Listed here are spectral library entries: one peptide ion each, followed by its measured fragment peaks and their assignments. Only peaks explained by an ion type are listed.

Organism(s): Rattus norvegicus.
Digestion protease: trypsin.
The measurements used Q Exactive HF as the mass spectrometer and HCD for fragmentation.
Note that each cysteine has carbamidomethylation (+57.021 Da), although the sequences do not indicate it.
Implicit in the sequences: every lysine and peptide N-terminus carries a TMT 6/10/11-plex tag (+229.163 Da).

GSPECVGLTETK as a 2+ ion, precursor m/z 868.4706
230.171 [100] (tag ion)
287.191 [23] (b1)
346.231 [23] (a2)
374.224 [64] (b2)
376.275 [43] (y1)
477.325 [47] (y2)
600.321 [21] (b4)
606.369 [24] (y3)
707.418 [27] (y4)
760.350 [21] (b5)
859.459 [72] (prec-H2O++)
877.529 [45] (y6)
916.441 [13] (b7)
1029.525 [19] (b8)
1136.617 [26] (y8)
1259.611 [21] (b10)
1362.725 [37] (y10)
ID confidence: 99%